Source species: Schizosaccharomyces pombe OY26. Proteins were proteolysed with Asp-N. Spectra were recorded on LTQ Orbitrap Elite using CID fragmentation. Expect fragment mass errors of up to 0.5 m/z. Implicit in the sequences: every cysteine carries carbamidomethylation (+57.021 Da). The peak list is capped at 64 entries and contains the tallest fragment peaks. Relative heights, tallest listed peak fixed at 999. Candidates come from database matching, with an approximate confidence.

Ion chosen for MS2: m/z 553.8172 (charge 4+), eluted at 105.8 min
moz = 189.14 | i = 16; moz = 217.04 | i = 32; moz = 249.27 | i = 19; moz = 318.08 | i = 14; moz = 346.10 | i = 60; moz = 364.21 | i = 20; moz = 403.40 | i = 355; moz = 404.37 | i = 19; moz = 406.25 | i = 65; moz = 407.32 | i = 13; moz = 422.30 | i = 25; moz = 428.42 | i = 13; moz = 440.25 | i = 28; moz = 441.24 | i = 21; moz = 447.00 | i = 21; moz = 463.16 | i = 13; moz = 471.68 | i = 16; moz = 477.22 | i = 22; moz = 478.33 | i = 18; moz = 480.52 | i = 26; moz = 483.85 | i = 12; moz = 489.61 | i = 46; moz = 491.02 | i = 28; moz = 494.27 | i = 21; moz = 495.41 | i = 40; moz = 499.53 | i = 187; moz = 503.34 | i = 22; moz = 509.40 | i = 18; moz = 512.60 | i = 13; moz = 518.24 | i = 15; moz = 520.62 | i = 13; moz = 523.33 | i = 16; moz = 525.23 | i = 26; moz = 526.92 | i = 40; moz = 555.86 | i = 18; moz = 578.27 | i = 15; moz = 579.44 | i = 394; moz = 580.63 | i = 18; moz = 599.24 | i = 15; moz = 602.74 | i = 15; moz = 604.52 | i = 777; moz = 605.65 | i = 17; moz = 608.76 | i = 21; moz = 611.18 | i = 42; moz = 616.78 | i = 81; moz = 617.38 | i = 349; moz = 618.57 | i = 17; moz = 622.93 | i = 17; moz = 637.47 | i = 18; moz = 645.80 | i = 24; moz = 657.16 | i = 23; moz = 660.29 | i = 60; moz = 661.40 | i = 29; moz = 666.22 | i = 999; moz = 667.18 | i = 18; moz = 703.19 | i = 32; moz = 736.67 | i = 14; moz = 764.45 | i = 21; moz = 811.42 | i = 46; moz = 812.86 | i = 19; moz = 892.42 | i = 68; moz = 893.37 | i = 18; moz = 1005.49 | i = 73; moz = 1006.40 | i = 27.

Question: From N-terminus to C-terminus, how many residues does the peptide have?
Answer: Its length is 19 residues.

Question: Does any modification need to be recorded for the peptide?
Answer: No reportable modification.

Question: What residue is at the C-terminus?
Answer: R, that is, arginine.

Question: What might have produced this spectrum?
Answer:
#1 DTFLTGEKIPLWPLLQKGR (secure, 99%)

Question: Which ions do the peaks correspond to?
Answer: 811.42: y7; 406.25: y7++; 499.53: y8++ +W; 604.52: y10++ +PL; 403.40: y10+++; 579.44: y15+++; 666.22: y17+++ +FL; 217.04: b2 +DT; 477.22: b4 +FL; 764.45: b7 +TGE; 892.42: b8 +K; 1005.49: b9 +I; 503.34: b9++; 346.10: b3-H2O; 617.38: y16+++ or b6-H2O; 893.37: b8 isotope; 1006.40: b9 isotope

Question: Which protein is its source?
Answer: Lysophospholipase 1 (plb1, P78854), residues 404 to 422.